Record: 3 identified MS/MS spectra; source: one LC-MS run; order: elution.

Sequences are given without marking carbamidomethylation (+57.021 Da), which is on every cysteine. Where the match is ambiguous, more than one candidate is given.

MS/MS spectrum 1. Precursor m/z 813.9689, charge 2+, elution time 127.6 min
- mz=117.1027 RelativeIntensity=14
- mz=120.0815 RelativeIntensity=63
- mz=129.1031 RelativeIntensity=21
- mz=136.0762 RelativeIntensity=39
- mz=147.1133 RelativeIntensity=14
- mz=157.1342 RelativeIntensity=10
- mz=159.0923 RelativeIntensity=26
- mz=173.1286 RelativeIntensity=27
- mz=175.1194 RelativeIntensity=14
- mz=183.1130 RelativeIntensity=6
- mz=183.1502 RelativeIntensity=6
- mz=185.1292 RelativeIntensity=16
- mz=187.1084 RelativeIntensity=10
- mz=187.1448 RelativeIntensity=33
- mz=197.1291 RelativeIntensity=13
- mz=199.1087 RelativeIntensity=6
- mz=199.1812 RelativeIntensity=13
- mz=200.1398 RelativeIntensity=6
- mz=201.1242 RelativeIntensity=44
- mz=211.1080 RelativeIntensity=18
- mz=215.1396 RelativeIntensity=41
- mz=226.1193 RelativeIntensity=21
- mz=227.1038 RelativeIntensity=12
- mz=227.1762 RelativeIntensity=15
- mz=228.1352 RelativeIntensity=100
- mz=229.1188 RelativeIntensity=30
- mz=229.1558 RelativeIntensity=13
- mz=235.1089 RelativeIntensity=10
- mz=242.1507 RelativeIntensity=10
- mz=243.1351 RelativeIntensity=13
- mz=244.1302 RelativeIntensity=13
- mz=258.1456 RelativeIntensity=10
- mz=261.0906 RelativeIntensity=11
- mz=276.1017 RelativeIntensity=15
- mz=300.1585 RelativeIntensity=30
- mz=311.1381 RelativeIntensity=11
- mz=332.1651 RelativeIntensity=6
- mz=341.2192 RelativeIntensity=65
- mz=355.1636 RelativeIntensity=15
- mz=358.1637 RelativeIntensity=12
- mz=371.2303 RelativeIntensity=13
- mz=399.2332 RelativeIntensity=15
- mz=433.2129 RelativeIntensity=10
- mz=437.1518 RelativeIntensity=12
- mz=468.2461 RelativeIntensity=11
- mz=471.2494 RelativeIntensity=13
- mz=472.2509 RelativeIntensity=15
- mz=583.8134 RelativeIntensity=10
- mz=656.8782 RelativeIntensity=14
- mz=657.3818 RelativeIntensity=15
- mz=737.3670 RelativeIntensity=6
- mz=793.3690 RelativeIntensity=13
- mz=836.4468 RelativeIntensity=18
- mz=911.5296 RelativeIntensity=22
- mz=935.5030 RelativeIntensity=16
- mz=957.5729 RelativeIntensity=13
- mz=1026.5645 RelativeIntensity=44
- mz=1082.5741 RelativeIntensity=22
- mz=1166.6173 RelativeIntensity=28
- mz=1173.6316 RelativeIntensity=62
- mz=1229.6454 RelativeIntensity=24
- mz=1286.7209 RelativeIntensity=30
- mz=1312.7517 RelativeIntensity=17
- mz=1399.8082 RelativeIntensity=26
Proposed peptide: VQLLFDVPLEQGLR, probability 90%
Labelled peaks:
- mz=117.1027 RelativeIntensity=14 annotation=unknown
- mz=120.0815 RelativeIntensity=63 annotation=immonium F
- mz=129.1031 RelativeIntensity=21 annotation=unknown
- mz=136.0762 RelativeIntensity=39 annotation=unknown
- mz=147.1133 RelativeIntensity=14 annotation=unknown
- mz=157.1342 RelativeIntensity=10 annotation=unknown
- mz=159.0923 RelativeIntensity=26 annotation=unknown
- mz=173.1286 RelativeIntensity=27 annotation=unknown
- mz=175.1194 RelativeIntensity=14 annotation=y1
- mz=183.1130 RelativeIntensity=6 annotation=unknown
- mz=183.1502 RelativeIntensity=6 annotation=unknown
- mz=185.1292 RelativeIntensity=16 annotation=unknown
- mz=187.1084 RelativeIntensity=10 annotation=unknown
- mz=187.1448 RelativeIntensity=33 annotation=unknown
- mz=197.1291 RelativeIntensity=13 annotation=unknown
- mz=199.1087 RelativeIntensity=6 annotation=unknown
- mz=199.1812 RelativeIntensity=13 annotation=unknown
- mz=200.1398 RelativeIntensity=6 annotation=a2
- mz=201.1242 RelativeIntensity=44 annotation=unknown
- mz=211.1080 RelativeIntensity=18 annotation=b2-NH3
- mz=215.1396 RelativeIntensity=41 annotation=unknown
- mz=226.1193 RelativeIntensity=21 annotation=unknown
- mz=227.1038 RelativeIntensity=12 annotation=unknown
- mz=227.1762 RelativeIntensity=15 annotation=unknown
- mz=228.1352 RelativeIntensity=100 annotation=b2
- mz=229.1188 RelativeIntensity=30 annotation=unknown
- mz=229.1558 RelativeIntensity=13 annotation=unknown
- mz=235.1089 RelativeIntensity=10 annotation=unknown
- mz=242.1507 RelativeIntensity=10 annotation=unknown
- mz=243.1351 RelativeIntensity=13 annotation=unknown
- mz=244.1302 RelativeIntensity=13 annotation=unknown
- mz=258.1456 RelativeIntensity=10 annotation=unknown
- mz=261.0906 RelativeIntensity=11 annotation=unknown
- mz=276.1017 RelativeIntensity=15 annotation=unknown
- mz=300.1585 RelativeIntensity=30 annotation=unknown
- mz=311.1381 RelativeIntensity=11 annotation=unknown
- mz=332.1651 RelativeIntensity=6 annotation=unknown
- mz=341.2192 RelativeIntensity=65 annotation=b3
- mz=355.1636 RelativeIntensity=15 annotation=unknown
- mz=358.1637 RelativeIntensity=12 annotation=unknown
- mz=371.2303 RelativeIntensity=13 annotation=unknown
- mz=399.2332 RelativeIntensity=15 annotation=unknown
- mz=433.2129 RelativeIntensity=10 annotation=unknown
- mz=437.1518 RelativeIntensity=12 annotation=unknown
- mz=468.2461 RelativeIntensity=11 annotation=PLEQ internal
- mz=471.2494 RelativeIntensity=13 annotation=unknown
- mz=472.2509 RelativeIntensity=15 annotation=unknown
- mz=583.8134 RelativeIntensity=10 annotation=unknown
- mz=656.8782 RelativeIntensity=14 annotation=unknown
- mz=657.3818 RelativeIntensity=15 annotation=unknown
- mz=737.3670 RelativeIntensity=6 annotation=unknown
- mz=793.3690 RelativeIntensity=13 annotation=unknown
- mz=836.4468 RelativeIntensity=18 annotation=unknown
- mz=911.5296 RelativeIntensity=22 annotation=y8
- mz=935.5030 RelativeIntensity=16 annotation=unknown
- mz=957.5729 RelativeIntensity=13 annotation=unknown
- mz=1026.5645 RelativeIntensity=44 annotation=y9
- mz=1082.5741 RelativeIntensity=22 annotation=unknown
- mz=1166.6173 RelativeIntensity=28 annotation=unknown
- mz=1173.6316 RelativeIntensity=62 annotation=y10
- mz=1229.6454 RelativeIntensity=24 annotation=unknown
- mz=1286.7209 RelativeIntensity=30 annotation=y11
- mz=1312.7517 RelativeIntensity=17 annotation=unknown
- mz=1399.8082 RelativeIntensity=26 annotation=y12

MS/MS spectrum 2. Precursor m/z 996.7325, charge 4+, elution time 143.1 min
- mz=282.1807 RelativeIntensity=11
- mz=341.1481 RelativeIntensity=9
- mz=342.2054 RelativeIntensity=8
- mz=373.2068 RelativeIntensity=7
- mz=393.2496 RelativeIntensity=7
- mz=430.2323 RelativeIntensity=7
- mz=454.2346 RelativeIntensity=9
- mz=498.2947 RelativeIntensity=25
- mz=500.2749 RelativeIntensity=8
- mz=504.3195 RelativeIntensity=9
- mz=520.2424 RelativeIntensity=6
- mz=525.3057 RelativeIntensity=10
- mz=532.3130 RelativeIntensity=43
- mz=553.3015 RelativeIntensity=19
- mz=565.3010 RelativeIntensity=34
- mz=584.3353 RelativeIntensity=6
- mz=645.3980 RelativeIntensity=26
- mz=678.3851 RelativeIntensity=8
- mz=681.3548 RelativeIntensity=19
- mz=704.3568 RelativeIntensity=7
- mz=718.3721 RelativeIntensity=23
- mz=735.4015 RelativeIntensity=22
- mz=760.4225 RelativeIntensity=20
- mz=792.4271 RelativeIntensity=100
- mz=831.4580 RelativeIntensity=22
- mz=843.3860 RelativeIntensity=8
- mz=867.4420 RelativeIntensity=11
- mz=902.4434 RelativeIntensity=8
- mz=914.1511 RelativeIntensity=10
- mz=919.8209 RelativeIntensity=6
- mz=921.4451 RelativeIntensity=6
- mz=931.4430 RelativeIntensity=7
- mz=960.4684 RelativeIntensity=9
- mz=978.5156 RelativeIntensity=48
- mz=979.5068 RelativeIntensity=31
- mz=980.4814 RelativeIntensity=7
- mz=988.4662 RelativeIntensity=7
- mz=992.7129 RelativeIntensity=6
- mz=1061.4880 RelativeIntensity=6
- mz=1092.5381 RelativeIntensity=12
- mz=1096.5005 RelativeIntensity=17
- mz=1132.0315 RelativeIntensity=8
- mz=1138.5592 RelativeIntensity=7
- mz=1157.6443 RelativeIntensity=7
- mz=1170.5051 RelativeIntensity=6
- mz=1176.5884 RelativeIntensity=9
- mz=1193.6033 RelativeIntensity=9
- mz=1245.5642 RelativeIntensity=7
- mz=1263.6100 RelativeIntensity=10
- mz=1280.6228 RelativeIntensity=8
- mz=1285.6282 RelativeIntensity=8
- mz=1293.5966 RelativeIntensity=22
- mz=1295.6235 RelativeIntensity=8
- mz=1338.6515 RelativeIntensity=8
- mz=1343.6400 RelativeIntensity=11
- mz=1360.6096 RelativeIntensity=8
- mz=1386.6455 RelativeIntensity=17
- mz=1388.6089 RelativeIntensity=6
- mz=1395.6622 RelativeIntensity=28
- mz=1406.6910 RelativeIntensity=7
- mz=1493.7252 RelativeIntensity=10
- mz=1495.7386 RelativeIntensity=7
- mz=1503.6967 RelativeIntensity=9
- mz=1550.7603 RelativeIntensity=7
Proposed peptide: IPQDVQWNDIEYMKDHLDFTVDSTNWGGLGDFVK isolated at M+1, probability 90%
Labelled peaks:
- mz=282.1807 RelativeIntensity=11 annotation=unknown
- mz=341.1481 RelativeIntensity=9 annotation=PQD internal
- mz=342.2054 RelativeIntensity=8 annotation=unknown
- mz=373.2068 RelativeIntensity=7 annotation=unknown
- mz=393.2496 RelativeIntensity=7 annotation=y3
- mz=430.2323 RelativeIntensity=7 annotation=unknown
- mz=454.2346 RelativeIntensity=9 annotation=b4
- mz=498.2947 RelativeIntensity=25 annotation=unknown
- mz=500.2749 RelativeIntensity=8 annotation=unknown
- mz=504.3195 RelativeIntensity=9 annotation=unknown
- mz=520.2424 RelativeIntensity=6 annotation=unknown
- mz=525.3057 RelativeIntensity=10 annotation=a5
- mz=532.3130 RelativeIntensity=43 annotation=unknown
- mz=553.3015 RelativeIntensity=19 annotation=b5
- mz=565.3010 RelativeIntensity=34 annotation=y5
- mz=584.3353 RelativeIntensity=6 annotation=unknown
- mz=645.3980 RelativeIntensity=26 annotation=unknown
- mz=678.3851 RelativeIntensity=8 annotation=y6
- mz=681.3548 RelativeIntensity=19 annotation=b6
- mz=704.3568 RelativeIntensity=7 annotation=unknown
- mz=718.3721 RelativeIntensity=23 annotation=y7-NH3
- mz=735.4015 RelativeIntensity=22 annotation=y7
- mz=760.4225 RelativeIntensity=20 annotation=unknown
- mz=792.4271 RelativeIntensity=100 annotation=y8
- mz=831.4580 RelativeIntensity=22 annotation=unknown
- mz=843.3860 RelativeIntensity=8 annotation=unknown
- mz=867.4420 RelativeIntensity=11 annotation=b7
- mz=902.4434 RelativeIntensity=8 annotation=unknown
- mz=914.1511 RelativeIntensity=10 annotation=unknown
- mz=919.8209 RelativeIntensity=6 annotation=unknown
- mz=921.4451 RelativeIntensity=6 annotation=unknown
- mz=931.4430 RelativeIntensity=7 annotation=unknown
- mz=960.4684 RelativeIntensity=9 annotation=unknown
- mz=978.5156 RelativeIntensity=48 annotation=y9
- mz=979.5068 RelativeIntensity=31 annotation=unknown
- mz=980.4814 RelativeIntensity=7 annotation=unknown
- mz=988.4662 RelativeIntensity=7 annotation=unknown
- mz=992.7129 RelativeIntensity=6 annotation=unknown
- mz=1061.4880 RelativeIntensity=6 annotation=unknown
- mz=1092.5381 RelativeIntensity=12 annotation=y10
- mz=1096.5005 RelativeIntensity=17 annotation=b9
- mz=1132.0315 RelativeIntensity=8 annotation=unknown
- mz=1138.5592 RelativeIntensity=7 annotation=unknown
- mz=1157.6443 RelativeIntensity=7 annotation=unknown
- mz=1170.5051 RelativeIntensity=6 annotation=unknown
- mz=1176.5884 RelativeIntensity=9 annotation=y11-NH3
- mz=1193.6033 RelativeIntensity=9 annotation=y11
- mz=1245.5642 RelativeIntensity=7 annotation=unknown
- mz=1263.6100 RelativeIntensity=10 annotation=y12-NH3
- mz=1280.6228 RelativeIntensity=8 annotation=y12
- mz=1285.6282 RelativeIntensity=8 annotation=b21-H2O^2
- mz=1293.5966 RelativeIntensity=22 annotation=unknown
- mz=1295.6235 RelativeIntensity=8 annotation=unknown
- mz=1338.6515 RelativeIntensity=8 annotation=b11
- mz=1343.6400 RelativeIntensity=11 annotation=unknown
- mz=1360.6096 RelativeIntensity=8 annotation=unknown
- mz=1386.6455 RelativeIntensity=17 annotation=b23-H2O^2
- mz=1388.6089 RelativeIntensity=6 annotation=unknown
- mz=1395.6622 RelativeIntensity=28 annotation=y13
- mz=1406.6910 RelativeIntensity=7 annotation=unknown
- mz=1493.7252 RelativeIntensity=10 annotation=unknown
- mz=1495.7386 RelativeIntensity=7 annotation=unknown
- mz=1503.6967 RelativeIntensity=9 annotation=unknown
- mz=1550.7603 RelativeIntensity=7 annotation=unknown

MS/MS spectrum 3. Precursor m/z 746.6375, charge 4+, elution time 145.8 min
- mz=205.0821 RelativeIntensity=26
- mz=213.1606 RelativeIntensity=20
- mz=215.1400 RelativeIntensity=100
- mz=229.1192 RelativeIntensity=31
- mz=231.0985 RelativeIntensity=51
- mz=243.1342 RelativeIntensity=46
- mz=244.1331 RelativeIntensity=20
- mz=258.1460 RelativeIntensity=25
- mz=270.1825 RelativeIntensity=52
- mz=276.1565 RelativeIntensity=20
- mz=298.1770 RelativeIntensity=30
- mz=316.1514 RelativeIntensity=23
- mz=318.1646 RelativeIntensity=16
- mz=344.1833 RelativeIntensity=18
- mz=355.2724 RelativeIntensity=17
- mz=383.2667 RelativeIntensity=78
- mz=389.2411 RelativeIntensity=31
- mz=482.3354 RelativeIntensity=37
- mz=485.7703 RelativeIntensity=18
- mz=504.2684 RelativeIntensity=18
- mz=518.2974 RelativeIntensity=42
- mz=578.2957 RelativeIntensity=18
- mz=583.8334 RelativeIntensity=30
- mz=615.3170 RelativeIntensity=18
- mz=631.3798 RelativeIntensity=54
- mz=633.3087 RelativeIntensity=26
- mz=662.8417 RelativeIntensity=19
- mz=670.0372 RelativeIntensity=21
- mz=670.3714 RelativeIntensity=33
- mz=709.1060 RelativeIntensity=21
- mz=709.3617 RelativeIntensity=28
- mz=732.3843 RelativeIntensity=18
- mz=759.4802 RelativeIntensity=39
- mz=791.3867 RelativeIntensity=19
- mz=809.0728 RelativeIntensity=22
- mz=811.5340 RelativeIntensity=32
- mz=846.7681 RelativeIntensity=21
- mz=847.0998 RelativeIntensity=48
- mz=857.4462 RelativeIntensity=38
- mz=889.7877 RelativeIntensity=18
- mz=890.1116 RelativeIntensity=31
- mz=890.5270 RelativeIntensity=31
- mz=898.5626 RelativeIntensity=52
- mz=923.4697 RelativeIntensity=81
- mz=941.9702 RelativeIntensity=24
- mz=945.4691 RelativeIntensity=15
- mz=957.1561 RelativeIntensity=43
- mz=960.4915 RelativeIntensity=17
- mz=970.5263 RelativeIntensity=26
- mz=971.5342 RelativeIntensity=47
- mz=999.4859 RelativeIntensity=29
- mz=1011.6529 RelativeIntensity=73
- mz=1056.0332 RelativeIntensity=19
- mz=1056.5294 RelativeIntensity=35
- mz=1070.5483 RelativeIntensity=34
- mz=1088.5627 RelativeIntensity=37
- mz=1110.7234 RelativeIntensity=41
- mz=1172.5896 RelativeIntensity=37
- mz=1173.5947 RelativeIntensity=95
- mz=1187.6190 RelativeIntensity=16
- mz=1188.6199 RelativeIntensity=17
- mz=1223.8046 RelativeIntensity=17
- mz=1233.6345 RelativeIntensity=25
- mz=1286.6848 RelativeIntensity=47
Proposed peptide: ITTELADKLDGMIQEHVQDLVEDIEK isolated at M+1, probability 99%
Labelled peaks:
- mz=205.0821 RelativeIntensity=26 annotation=unknown
- mz=213.1606 RelativeIntensity=20 annotation=unknown
- mz=215.1400 RelativeIntensity=100 annotation=b2
- mz=229.1192 RelativeIntensity=31 annotation=unknown
- mz=231.0985 RelativeIntensity=51 annotation=unknown
- mz=243.1342 RelativeIntensity=46 annotation=unknown
- mz=244.1331 RelativeIntensity=20 annotation=unknown
- mz=258.1460 RelativeIntensity=25 annotation=y2-H2O
- mz=270.1825 RelativeIntensity=52 annotation=unknown
- mz=276.1565 RelativeIntensity=20 annotation=y2
- mz=298.1770 RelativeIntensity=30 annotation=b3-H2O
- mz=316.1514 RelativeIntensity=23 annotation=unknown
- mz=318.1646 RelativeIntensity=16 annotation=unknown
- mz=344.1833 RelativeIntensity=18 annotation=TEL internal
- mz=355.2724 RelativeIntensity=17 annotation=unknown
- mz=383.2667 RelativeIntensity=78 annotation=unknown
- mz=389.2411 RelativeIntensity=31 annotation=y3
- mz=482.3354 RelativeIntensity=37 annotation=unknown
- mz=485.7703 RelativeIntensity=18 annotation=unknown
- mz=504.2684 RelativeIntensity=18 annotation=y4
- mz=518.2974 RelativeIntensity=42 annotation=unknown
- mz=578.2957 RelativeIntensity=18 annotation=unknown
- mz=583.8334 RelativeIntensity=30 annotation=unknown
- mz=615.3170 RelativeIntensity=18 annotation=unknown
- mz=631.3798 RelativeIntensity=54 annotation=unknown
- mz=633.3087 RelativeIntensity=26 annotation=y5
- mz=662.8417 RelativeIntensity=19 annotation=y11^2
- mz=670.0372 RelativeIntensity=21 annotation=unknown
- mz=670.3714 RelativeIntensity=33 annotation=unknown
- mz=709.1060 RelativeIntensity=21 annotation=unknown
- mz=709.3617 RelativeIntensity=28 annotation=unknown
- mz=732.3843 RelativeIntensity=18 annotation=y6
- mz=759.4802 RelativeIntensity=39 annotation=unknown
- mz=791.3867 RelativeIntensity=19 annotation=y13^2
- mz=809.0728 RelativeIntensity=22 annotation=y21^3
- mz=811.5340 RelativeIntensity=32 annotation=unknown
- mz=846.7681 RelativeIntensity=21 annotation=y22^3
- mz=847.0998 RelativeIntensity=48 annotation=y22^3 iso1
- mz=857.4462 RelativeIntensity=38 annotation=unknown
- mz=889.7877 RelativeIntensity=18 annotation=y23^3
- mz=890.1116 RelativeIntensity=31 annotation=unknown
- mz=890.5270 RelativeIntensity=31 annotation=unknown
- mz=898.5626 RelativeIntensity=52 annotation=unknown
- mz=923.4697 RelativeIntensity=81 annotation=y24^3
- mz=941.9702 RelativeIntensity=24 annotation=y16^2
- mz=945.4691 RelativeIntensity=15 annotation=unknown
- mz=957.1561 RelativeIntensity=43 annotation=y25^3
- mz=960.4915 RelativeIntensity=17 annotation=y8
- mz=970.5263 RelativeIntensity=26 annotation=unknown
- mz=971.5342 RelativeIntensity=47 annotation=unknown
- mz=999.4859 RelativeIntensity=29 annotation=y17^2
- mz=1011.6529 RelativeIntensity=73 annotation=unknown
- mz=1056.0332 RelativeIntensity=19 annotation=y18^2
- mz=1056.5294 RelativeIntensity=35 annotation=y18^2 iso1
- mz=1070.5483 RelativeIntensity=34 annotation=y9-H2O
- mz=1088.5627 RelativeIntensity=37 annotation=y9
- mz=1110.7234 RelativeIntensity=41 annotation=unknown
- mz=1172.5896 RelativeIntensity=37 annotation=unknown
- mz=1173.5947 RelativeIntensity=95 annotation=unknown
- mz=1187.6190 RelativeIntensity=16 annotation=y10
- mz=1188.6199 RelativeIntensity=17 annotation=y10 iso1
- mz=1223.8046 RelativeIntensity=17 annotation=unknown
- mz=1233.6345 RelativeIntensity=25 annotation=unknown
- mz=1286.6848 RelativeIntensity=47 annotation=unknown

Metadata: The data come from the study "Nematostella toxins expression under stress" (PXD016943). The analysed material came from Nematostella vectensis. Three female polyps per tube frozen in liquid nitrogen, lysed in 8 M urea/400 mM ammonium bicarbonate, centrifuged, BCA assay; 10 µg protein analysed by LC-MS/MS on Q Exactive Plus, label-free quantification, technical triplicates. Recorded for this sample: material: whole polyps (3 females pooled); strain: North Carolina population; treatment: control (20 °C, normal conditions). The protein sample was treated with trypsin for digestion. These are HCD spectra.